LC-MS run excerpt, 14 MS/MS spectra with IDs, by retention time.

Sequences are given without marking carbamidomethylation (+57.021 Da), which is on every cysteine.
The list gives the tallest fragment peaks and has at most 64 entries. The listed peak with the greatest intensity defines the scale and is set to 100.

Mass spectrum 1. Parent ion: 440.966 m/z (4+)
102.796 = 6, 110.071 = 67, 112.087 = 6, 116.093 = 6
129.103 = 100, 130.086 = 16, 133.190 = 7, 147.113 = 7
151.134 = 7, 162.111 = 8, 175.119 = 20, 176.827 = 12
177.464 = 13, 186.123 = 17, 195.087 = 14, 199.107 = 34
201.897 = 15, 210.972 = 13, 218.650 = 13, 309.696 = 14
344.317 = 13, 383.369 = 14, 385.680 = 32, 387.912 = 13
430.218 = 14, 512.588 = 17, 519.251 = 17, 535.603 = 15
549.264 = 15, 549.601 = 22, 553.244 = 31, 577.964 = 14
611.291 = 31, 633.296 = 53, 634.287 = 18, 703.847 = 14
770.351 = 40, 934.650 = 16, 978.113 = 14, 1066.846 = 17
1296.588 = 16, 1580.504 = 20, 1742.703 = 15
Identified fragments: y1 175.119; y4 519.251; y5 633.296; y6 770.351; y6²⁺ 385.680; y10²⁺ 611.291; y12²⁺ 703.847; y9-NH3²⁺ 553.244; a2 199.107; imm(H) 110.071; imm(R-NH3) 112.087
Best match: PEGAGKVQSHHNESQR (good)
Modified residues: none
Observed mass: 1759.835 Da

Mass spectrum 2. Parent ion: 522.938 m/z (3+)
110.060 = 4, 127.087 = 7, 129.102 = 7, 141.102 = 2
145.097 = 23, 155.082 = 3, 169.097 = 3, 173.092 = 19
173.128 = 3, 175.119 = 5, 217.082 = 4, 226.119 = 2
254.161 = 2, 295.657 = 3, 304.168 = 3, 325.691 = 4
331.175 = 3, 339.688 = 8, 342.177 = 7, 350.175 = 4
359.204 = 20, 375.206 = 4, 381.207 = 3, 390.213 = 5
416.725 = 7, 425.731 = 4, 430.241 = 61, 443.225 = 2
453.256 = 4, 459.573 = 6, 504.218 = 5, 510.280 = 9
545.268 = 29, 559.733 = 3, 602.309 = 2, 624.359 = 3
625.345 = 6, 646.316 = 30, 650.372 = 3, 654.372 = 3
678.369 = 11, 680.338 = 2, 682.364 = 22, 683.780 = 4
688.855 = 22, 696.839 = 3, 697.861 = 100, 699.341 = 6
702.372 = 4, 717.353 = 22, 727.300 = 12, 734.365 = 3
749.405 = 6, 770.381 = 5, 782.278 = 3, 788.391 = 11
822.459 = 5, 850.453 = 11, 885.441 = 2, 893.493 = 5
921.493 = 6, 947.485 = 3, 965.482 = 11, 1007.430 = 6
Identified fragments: y1 175.119; y3 359.204; y4 430.241; y5 545.268; y6 646.316; y7 717.353; y8 788.391; y9 885.441; y9²⁺ 443.225; y14²⁺ 697.861; b2 173.092; b6 625.345; b7 682.364; b8²⁺ 390.213; b9 850.453; b9²⁺ 425.731; b10 921.493; y3-NH3 342.177; y7-H2O 699.341; y7-H2O²⁺ 350.175; y8-H2O 770.381; y14-H2O²⁺ 688.855; b2-H2O 155.082; b6-H2O²⁺ 304.168; b8-H2O²⁺ 381.207; b9-H2O²⁺ 416.725; a2 145.097; a7 654.372; a9 822.459; a10 893.493; internal-PA-CO 141.102; internal-PA 169.097; internal-TD 217.082; internal-GPA 226.119; internal-PR 254.161; internal-PRAQ 453.256; internal-PRAQG 510.280
Best match: ATPRAQGPAATDAPSR (firm)
Modified residues: none
Observed mass: 1565.792 Da

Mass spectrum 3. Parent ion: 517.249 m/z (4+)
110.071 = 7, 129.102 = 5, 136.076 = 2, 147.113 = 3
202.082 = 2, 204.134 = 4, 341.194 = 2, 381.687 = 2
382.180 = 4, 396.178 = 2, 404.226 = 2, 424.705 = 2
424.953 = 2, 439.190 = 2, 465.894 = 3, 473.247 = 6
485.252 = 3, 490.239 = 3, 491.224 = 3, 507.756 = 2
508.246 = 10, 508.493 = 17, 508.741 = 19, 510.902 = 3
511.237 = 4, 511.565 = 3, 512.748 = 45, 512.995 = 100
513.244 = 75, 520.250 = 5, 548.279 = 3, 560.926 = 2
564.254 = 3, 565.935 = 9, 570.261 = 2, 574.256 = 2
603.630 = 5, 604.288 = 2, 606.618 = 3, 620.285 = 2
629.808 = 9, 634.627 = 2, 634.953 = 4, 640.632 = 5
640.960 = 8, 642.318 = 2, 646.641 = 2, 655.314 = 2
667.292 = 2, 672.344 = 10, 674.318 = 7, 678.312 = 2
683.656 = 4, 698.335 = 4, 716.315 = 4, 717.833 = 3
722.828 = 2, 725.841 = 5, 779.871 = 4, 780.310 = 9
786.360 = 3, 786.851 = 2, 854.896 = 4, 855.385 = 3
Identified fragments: y1 147.113; y2 204.134; y3 341.194; y9²⁺ 548.279; y10²⁺ 629.808; y11²⁺ 698.335; y11³⁺ 465.894; y12²⁺ 779.871; y12³⁺ 520.250; y13³⁺ 565.935; y13⁴⁺ 424.705; y14³⁺ 603.630; y15³⁺ 646.641; b4 508.246; b15³⁺ 640.632; y1-H2O 129.102; b4-H2O 490.239; b4-NH3 491.224; b6-NH3²⁺ 396.178; b12-NH3²⁺ 786.360; p-H2O⁴⁺ 512.748; p-NH3⁴⁺ 512.995; imm(H) 110.071; imm(Y) 136.076; y13⁴⁺ iso1 424.953; p-NH3⁴⁺ iso1 513.244
Best match: QEIHYHYGRFQEHHGK (firm)
Modified residues: none
Observed mass: 2064.967 Da

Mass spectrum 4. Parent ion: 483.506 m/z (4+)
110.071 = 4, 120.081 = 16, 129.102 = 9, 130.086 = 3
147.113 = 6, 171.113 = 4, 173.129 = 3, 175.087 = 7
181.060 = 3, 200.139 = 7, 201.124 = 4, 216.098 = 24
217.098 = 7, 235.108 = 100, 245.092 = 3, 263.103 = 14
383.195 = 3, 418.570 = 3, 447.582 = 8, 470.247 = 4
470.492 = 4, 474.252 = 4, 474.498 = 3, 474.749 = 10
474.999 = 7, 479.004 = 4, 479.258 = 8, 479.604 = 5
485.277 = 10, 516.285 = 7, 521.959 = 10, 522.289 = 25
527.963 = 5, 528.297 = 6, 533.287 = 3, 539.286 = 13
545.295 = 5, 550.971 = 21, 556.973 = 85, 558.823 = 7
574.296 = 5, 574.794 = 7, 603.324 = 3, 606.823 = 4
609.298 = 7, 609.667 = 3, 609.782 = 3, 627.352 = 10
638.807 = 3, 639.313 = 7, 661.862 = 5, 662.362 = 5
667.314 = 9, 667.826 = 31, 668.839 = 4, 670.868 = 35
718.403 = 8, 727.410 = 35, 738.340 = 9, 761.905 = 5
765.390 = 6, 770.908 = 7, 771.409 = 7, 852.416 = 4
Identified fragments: y1 147.113; y9²⁺ 558.823; y10²⁺ 627.352; y10³⁺ 418.570; y11²⁺ 670.868; y11³⁺ 447.582; y12²⁺ 727.410; y12³⁺ 485.277; y13³⁺ 527.963; y14³⁺ 556.973; b2 263.103; y1-H2O 129.102; y1-NH3 130.086; y11-H2O²⁺ 661.862; y12-H2O²⁺ 718.403; b2-H2O 245.092; a2 235.108; p-H2O⁴⁺ 479.004; internal-IS-CO 173.129; internal-IS 201.124; internal-SQ 216.098; imm(H) 110.071; imm(F) 120.081; p-H2O⁴⁺ iso1 479.258; y13³⁺ iso1 528.297; y11-H2O²⁺ iso1 662.362
Best match: DFSQISHLQAHQRVHK (good)
Modified residues: none
Observed mass: 1929.995 Da

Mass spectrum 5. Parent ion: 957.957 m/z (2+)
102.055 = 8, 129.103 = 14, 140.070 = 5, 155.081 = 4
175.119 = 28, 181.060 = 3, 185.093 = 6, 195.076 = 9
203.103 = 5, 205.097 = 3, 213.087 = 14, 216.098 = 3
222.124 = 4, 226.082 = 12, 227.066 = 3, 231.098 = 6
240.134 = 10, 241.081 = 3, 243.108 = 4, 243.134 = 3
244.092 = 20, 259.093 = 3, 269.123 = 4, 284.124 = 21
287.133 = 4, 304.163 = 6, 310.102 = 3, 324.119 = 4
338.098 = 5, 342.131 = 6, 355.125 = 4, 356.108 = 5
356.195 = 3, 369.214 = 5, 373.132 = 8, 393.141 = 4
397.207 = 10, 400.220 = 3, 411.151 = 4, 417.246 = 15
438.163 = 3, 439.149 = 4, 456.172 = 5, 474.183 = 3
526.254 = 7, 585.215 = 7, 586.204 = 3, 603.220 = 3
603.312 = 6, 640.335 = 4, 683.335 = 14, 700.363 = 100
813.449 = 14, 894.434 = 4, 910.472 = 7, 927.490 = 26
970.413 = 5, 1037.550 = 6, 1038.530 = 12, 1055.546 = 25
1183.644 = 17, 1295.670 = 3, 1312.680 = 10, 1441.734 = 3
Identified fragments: y1 175.119; y2 304.163; y3 417.246; y5 603.312; y6 700.363; y7 813.449; y8 927.490; y9 1055.546; y10 1183.644; y11 1312.680; y12 1441.734; b2 231.098; b4 474.183; b5 603.220; y2-NH3 287.133; y3-NH3 400.220; y6-NH3 683.335; y8-NH3 910.472; y9-H2O 1037.550; y9-NH3 1038.530; y11-NH3 1295.670; b2-H2O 213.087; b3-H2O 342.131; b4-H2O 456.172; b5-H2O 585.215; b5-NH3 586.204; b8-H2O 970.413; a1 102.055; a2 203.103; internal-PG 155.081; internal-EN-CO 216.098; internal-EN-H2O 226.082; internal-EE-H2O 241.081; internal-QN 243.108; internal-EI 243.134; internal-EN 244.092; internal-EE 259.093; internal-PGE 284.124; internal-QNI 356.195; internal-IPGE 397.207; internal-PGEIE 526.254
Best match: ETENEEKQNIPGEIER (firm)
Modified residues: none
Observed mass: 1913.899 Da

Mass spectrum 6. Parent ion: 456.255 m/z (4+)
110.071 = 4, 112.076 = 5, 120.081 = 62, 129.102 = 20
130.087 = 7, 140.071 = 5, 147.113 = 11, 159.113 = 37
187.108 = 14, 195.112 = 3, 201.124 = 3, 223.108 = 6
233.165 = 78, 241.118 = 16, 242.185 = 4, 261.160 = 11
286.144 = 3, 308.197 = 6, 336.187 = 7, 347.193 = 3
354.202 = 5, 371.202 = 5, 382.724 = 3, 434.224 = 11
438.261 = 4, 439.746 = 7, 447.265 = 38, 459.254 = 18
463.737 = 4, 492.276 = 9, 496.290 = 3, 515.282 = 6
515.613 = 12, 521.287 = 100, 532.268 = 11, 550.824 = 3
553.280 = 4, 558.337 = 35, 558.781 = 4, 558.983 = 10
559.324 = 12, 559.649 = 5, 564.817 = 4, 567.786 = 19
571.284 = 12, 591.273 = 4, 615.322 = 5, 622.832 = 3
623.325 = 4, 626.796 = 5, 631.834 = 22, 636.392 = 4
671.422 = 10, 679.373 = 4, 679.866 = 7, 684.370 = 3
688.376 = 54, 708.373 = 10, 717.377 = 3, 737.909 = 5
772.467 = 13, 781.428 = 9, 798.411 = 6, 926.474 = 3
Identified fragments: y1 147.113; y3 347.193; y4 434.224; y5 571.284; y5²⁺ 286.144; y6 684.370; y7 798.411; y8 926.474; y8²⁺ 463.737; y9²⁺ 532.268; y10²⁺ 567.786; y11²⁺ 631.834; y12²⁺ 688.376; y12³⁺ 459.254; y13²⁺ 737.909; y13³⁺ 492.276; y14²⁺ 781.428; y14³⁺ 521.287; y15³⁺ 558.983; b2 261.160; b4 447.265; y1-H2O 129.102; y1-NH3 130.087; y10-H2O²⁺ 558.781; y11-H2O²⁺ 622.832; y11-NH3²⁺ 623.325; y12-H2O²⁺ 679.373; y12-NH3²⁺ 679.866; a2 233.165; internal-SV-CO 159.113; internal-SV 187.108; internal-IS 201.124; internal-LK 242.185; imm(H) 110.071; imm(F) 120.081
Best match: FISVLKAHQNIHSAEK (firm)
Modified residues: none
Observed mass: 1820.991 Da

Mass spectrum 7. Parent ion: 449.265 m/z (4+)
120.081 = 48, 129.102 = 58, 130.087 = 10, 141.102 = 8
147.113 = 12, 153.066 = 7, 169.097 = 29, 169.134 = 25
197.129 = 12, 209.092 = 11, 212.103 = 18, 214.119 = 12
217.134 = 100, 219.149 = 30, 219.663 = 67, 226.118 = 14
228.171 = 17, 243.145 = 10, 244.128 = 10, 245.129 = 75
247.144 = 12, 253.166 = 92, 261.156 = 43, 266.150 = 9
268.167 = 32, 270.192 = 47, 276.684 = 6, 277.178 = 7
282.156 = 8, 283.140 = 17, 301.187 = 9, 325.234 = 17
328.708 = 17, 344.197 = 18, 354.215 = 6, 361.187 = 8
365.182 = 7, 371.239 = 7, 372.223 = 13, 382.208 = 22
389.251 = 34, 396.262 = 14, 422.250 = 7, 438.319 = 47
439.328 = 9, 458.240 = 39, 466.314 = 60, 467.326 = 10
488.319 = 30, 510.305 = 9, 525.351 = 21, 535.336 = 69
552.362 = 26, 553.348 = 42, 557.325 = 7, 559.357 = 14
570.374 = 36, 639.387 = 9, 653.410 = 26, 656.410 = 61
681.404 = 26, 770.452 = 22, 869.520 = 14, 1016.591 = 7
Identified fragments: y1 147.113; y2 261.156; y3 389.251; y4 488.319; y5 559.357; y6 656.410; y6²⁺ 328.708; y7 770.452; y8 869.520; y9 1016.591; y10²⁺ 557.325; b2 270.192; b4 466.314; b5 553.348; b5²⁺ 277.178; b6 681.404; y1-H2O 129.102; y1-NH3 130.087; y2-H2O 243.145; y2-NH3 244.128; y3-H2O 371.239; y3-NH3 372.223; y6-NH3 639.387; b2-NH3 253.166; b5-H2O 535.336; a4 438.319; a5 525.351; a6 653.410; internal-PA-CO 141.102; internal-PA 169.097; internal-PV-CO 169.134; internal-PV 197.129; internal-NP 212.103; internal-VN 214.119; internal-PF-CO 217.134; internal-FV-CO 219.149; internal-QP 226.118; internal-VK 228.171; internal-PF 245.129; internal-FV 247.144; internal-PAV 268.167; internal-NPA 283.140; internal-PFV 344.197; internal-FVN 361.187; internal-VNPA 382.208; internal-PAVK 396.262; internal-PFVN 458.240; internal-PAVKN 510.305; imm(F) 120.081
Best match: IRPVSQPFVNPAVKNK (firm)
Modified residues: none
Observed mass: 1793.031 Da

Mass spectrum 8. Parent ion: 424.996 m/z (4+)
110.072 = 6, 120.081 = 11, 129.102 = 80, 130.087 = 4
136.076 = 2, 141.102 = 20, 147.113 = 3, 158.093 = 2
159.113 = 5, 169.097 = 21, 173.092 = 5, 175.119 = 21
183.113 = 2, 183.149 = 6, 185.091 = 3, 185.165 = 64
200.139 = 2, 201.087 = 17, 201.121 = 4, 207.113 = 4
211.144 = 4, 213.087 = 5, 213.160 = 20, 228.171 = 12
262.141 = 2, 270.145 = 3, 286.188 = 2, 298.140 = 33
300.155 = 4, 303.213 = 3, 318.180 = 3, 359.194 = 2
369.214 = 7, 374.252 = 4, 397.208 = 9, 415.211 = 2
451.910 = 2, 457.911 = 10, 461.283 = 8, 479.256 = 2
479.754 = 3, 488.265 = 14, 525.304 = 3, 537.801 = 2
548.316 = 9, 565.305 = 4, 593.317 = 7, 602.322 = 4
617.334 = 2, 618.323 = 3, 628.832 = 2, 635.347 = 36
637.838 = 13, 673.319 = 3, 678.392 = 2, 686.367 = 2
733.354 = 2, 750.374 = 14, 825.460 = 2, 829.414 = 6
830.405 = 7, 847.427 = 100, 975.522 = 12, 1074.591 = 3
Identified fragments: y1 175.119; y2 303.213; y3 374.252; y4 461.283; y5 548.316; y6 635.347; y6²⁺ 318.180; y7 750.374; y8 847.427; y9 975.522; y9²⁺ 488.265; y10 1074.591; y10²⁺ 537.801; y11²⁺ 602.322; y12²⁺ 637.838; y13²⁺ 686.367; y13³⁺ 457.911; b2 213.160; y1-NH3 158.093; y2-NH3 286.188; y6-H2O 617.334; y6-NH3 618.323; y7-NH3 733.354; y8-H2O 829.414; y8-NH3 830.405; y8-H2O²⁺ 415.211; y9-H2O²⁺ 479.256; y9-NH3²⁺ 479.754; y11-H2O²⁺ 593.317; y12-H2O²⁺ 628.832; a2 185.165; internal-PA-CO 141.102; internal-PA 169.097; internal-AE-CO 173.092; internal-LP-CO 183.149; internal-PD-CO 185.091; internal-AK 200.139; internal-AE 201.087; internal-LP 211.144; internal-PD 213.087; internal-VK 228.171; internal-PAE 298.140; internal-AEV 300.155; internal-PAEV 397.208; internal-PAEVK 525.304
Best match: LVLPAEVKPDSSSAKR (firm)
Modified residues: none
Observed mass: 1695.955 Da

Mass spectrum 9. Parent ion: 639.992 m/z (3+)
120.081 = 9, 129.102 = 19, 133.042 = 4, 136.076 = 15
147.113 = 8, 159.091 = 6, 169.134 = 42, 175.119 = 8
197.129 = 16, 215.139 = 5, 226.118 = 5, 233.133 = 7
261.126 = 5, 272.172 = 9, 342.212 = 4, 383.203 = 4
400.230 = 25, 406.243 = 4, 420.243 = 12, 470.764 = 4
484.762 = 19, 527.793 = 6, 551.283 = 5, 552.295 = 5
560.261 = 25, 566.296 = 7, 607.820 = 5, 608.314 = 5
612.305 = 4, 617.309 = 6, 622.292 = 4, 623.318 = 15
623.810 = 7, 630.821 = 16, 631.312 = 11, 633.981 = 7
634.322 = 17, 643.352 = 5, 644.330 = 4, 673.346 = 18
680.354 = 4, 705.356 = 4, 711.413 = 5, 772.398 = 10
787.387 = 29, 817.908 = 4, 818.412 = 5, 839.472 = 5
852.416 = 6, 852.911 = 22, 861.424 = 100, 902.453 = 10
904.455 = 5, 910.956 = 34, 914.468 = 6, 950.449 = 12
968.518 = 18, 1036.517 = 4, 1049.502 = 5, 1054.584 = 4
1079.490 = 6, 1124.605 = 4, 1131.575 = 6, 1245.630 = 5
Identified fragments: y1 175.119; y3 400.230; y4 560.261; y5 673.346; y6 787.387; y7 950.449; y8 1079.490; y13²⁺ 817.908; y14²⁺ 861.424; y15²⁺ 910.956; b2 197.129; b7 711.413; b8 839.472; b8²⁺ 420.243; b9 968.518; b9²⁺ 484.762; b10 1131.575; b10²⁺ 566.296; b11 1245.630; b11²⁺ 623.318; y3-NH3 383.203; y14-H2O²⁺ 852.416; y14-NH3²⁺ 852.911; y15-NH3²⁺ 902.453; a2 169.134; p-H2O³⁺ 633.981; p-NH3³⁺ 634.322; internal-PQ 226.118; imm(C(cam)) 133.042; imm(Y) 136.076; y13²⁺ iso1 818.412
Best match: PVSARSIQEYNLCPQR (firm)
Modified residues: only the fixed ones
Observed mass: 1916.954 Da

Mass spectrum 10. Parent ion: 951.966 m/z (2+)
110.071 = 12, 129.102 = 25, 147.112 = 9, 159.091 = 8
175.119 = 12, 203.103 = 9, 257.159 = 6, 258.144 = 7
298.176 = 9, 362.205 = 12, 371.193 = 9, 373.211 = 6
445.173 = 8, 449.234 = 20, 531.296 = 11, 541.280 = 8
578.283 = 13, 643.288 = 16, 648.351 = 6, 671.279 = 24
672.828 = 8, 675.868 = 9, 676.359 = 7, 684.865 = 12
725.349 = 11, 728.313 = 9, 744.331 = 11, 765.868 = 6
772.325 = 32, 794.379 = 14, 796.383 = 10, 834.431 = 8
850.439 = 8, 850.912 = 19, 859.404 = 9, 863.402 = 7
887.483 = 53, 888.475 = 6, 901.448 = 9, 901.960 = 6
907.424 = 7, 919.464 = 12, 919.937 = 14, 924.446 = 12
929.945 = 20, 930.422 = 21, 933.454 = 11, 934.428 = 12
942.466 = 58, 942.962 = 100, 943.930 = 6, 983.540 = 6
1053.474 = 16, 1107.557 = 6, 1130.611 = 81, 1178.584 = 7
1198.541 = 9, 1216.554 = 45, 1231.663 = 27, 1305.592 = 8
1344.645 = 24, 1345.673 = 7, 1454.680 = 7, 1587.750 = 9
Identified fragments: y1 147.112; y3 362.205; y4 449.234; y5 578.283; y6 725.349; y7 796.383; y8 924.446; y9 1053.474; y10 1216.554; y11 1344.645; y11²⁺ 672.828; y12²⁺ 765.868; y13 1587.750; y13²⁺ 794.379; y14²⁺ 850.912; y15²⁺ 901.448; b2 203.103; b4 373.211; b7 850.439; b9 1107.557; b10 1178.584; b12 1454.680; y1-H2O 129.102; y2-NH3 258.144; y8-NH3 907.424; y10-H2O 1198.541; b3-H2O 298.176; b5-H2O 541.280; p-H2O²⁺ 942.962; imm(W) 159.091
Best match: TTLGWKYEQAFESSQK (firm)
Modified residues: none
Observed mass: 1901.917 Da

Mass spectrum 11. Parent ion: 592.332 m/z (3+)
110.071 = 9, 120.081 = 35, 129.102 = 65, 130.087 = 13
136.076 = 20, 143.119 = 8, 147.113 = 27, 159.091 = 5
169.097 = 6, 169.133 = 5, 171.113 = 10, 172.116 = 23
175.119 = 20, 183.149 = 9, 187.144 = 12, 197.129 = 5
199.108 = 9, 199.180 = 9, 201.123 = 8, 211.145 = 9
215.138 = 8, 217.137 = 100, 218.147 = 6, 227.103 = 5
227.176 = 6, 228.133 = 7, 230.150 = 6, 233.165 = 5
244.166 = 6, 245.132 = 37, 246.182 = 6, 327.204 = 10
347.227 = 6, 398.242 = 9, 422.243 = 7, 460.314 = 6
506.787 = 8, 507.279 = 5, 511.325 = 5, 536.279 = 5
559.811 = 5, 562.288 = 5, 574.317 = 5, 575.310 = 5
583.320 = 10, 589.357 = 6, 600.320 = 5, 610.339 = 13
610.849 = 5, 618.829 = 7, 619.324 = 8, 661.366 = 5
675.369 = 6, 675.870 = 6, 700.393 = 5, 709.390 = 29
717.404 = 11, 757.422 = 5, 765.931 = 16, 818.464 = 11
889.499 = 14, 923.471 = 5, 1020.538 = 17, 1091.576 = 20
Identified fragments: y1 147.113; y2 246.182; y3 347.227; y4 460.314; y5 589.357; y7 818.464; y8 889.499; y9 1020.538; y10 1091.576; y11²⁺ 610.339; y13²⁺ 709.390; y14²⁺ 765.931; b2 245.132; y1-H2O 129.102; y1-NH3 130.087; y6-NH3 700.393; y14-NH3²⁺ 757.422; a2 217.137; internal-PT-CO 171.113; internal-LP-CO 183.149; internal-LT-CO 187.144; internal-LT-H2O 197.129; internal-PT 199.108; internal-IL-CO 199.180; internal-TV 201.123; internal-LP 211.145; internal-LT 215.138; internal-IL 227.176; internal-TK 230.150; internal-PTK 327.204; internal-PTKA 398.242; internal-PTKAMA 600.320
Best match: MILPTKAMATQELTVK (firm)
Modified residues: none
Observed mass: 1773.974 Da

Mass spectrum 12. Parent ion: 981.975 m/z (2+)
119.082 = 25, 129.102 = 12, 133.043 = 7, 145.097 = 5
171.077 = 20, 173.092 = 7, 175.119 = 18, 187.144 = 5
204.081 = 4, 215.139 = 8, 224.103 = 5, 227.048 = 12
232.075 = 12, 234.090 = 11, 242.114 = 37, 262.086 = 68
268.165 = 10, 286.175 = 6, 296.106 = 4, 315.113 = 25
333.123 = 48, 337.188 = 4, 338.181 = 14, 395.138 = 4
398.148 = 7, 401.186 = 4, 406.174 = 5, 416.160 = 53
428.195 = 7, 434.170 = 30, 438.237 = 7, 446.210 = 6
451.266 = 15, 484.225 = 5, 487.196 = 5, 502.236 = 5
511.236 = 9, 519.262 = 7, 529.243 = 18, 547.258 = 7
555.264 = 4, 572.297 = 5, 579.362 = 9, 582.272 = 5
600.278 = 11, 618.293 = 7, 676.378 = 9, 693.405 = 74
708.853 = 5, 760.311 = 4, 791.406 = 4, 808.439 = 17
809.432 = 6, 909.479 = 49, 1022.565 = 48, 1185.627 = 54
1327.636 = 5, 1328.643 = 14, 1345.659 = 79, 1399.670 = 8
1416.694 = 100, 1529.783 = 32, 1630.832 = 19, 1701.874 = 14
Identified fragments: y1 175.119; y2 338.181; y3 451.266; y4 579.362; y5 693.405; y6 808.439; y7 909.479; y8 1022.565; y9 1185.627; y10 1345.659; y11 1416.694; y11²⁺ 708.853; y12 1529.783; y13 1630.832; y14 1701.874; b2 262.086; b3 333.123; b4 434.170; b5 547.258; b6 618.293; y5-NH3 676.378; y6-NH3 791.406; y10-H2O 1327.636; y10-NH3 1328.643; y11-NH3 1399.670; b3-H2O 315.113; b4-H2O 416.160; b5-H2O 529.243; b6-H2O 600.278; b7-H2O 760.311; a2 234.090; a4 406.174; a5 519.262; internal-AT-CO 145.097; internal-AT 173.092; internal-TL-CO 187.144; internal-CA-CO 204.081; internal-TL 215.139; internal-CA 232.075; internal-ATL-H2O 268.165; internal-ATL 286.175; internal-ACY 395.138; internal-CATL 446.210; imm(C(cam)) 133.043
Best match: TCATLACYLTDNKLYR (firm)
Modified residues: only the fixed ones
Observed mass: 1961.935 Da

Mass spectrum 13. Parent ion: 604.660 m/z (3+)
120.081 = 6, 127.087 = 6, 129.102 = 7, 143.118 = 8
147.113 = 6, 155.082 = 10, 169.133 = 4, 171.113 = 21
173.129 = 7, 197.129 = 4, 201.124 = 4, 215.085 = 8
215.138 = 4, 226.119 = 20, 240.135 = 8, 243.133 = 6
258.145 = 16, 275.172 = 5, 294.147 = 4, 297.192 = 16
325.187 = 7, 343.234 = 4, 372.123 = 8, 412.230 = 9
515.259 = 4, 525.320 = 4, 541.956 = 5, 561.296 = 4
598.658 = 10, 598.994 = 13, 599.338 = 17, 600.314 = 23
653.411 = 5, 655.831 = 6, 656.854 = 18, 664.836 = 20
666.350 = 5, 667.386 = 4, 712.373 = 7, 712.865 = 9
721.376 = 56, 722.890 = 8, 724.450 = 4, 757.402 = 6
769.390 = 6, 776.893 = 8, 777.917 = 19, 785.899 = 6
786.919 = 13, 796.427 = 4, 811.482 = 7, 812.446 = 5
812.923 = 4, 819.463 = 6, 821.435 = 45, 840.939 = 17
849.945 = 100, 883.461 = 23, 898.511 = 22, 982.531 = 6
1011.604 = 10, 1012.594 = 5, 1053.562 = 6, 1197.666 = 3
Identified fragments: y1 147.113; y2 275.172; y3 412.230; y4 525.320; y5 653.411; y6 724.450; y7 811.482; y8 898.511; y9 1011.604; y10 1197.666; y10²⁺ 599.338; y11²⁺ 656.854; y12²⁺ 721.376; y13²⁺ 777.917; y14²⁺ 821.435; y15²⁺ 849.945; b2 171.113; b3 258.145; y1-H2O 129.102; y12-H2O²⁺ 712.373; y12-NH3²⁺ 712.865; y14-NH3²⁺ 812.923; y15-H2O²⁺ 840.939; b3-H2O 240.135; a2 143.118; p-H2O³⁺ 598.658; internal-SL-CO 173.129; internal-SL 201.124; internal-LE-CO 215.138; internal-LE 243.133; p-H2O³⁺ iso1 598.994
Best match: IGSLEDWLSSAKIHQK (firm)
Modified residues: none
Observed mass: 1810.958 Da

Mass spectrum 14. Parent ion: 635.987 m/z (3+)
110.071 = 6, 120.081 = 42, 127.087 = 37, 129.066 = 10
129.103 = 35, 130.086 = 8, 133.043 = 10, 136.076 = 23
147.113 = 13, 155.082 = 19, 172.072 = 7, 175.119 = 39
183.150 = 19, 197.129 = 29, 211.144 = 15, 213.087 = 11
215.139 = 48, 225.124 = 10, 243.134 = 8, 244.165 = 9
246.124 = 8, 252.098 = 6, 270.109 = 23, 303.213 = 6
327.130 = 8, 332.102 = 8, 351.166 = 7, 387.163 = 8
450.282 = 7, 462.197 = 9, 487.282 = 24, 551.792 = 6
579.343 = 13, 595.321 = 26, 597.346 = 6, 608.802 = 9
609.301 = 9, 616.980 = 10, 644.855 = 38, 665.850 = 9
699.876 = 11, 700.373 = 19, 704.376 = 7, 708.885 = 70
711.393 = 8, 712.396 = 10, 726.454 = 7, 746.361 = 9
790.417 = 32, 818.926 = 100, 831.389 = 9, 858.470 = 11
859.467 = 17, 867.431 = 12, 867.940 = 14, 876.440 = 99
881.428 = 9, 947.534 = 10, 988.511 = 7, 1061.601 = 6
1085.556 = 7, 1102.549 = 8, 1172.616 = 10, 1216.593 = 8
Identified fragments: y1 175.119; y5 704.376; y7²⁺ 487.282; y9²⁺ 595.321; y10²⁺ 644.855; y11²⁺ 708.885; y12²⁺ 790.417; y13²⁺ 818.926; y14²⁺ 876.440; y15³⁺ 616.980; b2 155.082; b3 270.109; b4 327.130; y9-NH3 1172.616; y11-H2O²⁺ 699.876; y11-NH3²⁺ 700.373; y14-H2O²⁺ 867.431; b3-H2O 252.098; a2 127.087; internal-PD 213.087; internal-EL-CO 215.139; internal-EL-H2O 225.124; internal-EL 243.134; imm(Y) 136.076; y14-H2O²⁺ iso1 867.940
Best match: GPDGYQVSELRTWLER (firm)
Modified residues: none
Observed mass: 1904.939 Da

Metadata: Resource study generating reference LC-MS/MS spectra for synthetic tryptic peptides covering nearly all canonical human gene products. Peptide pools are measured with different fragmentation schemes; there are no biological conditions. Recorded for this sample: run type: standard. These are HCD spectra. Sample: chemically synthesised peptides.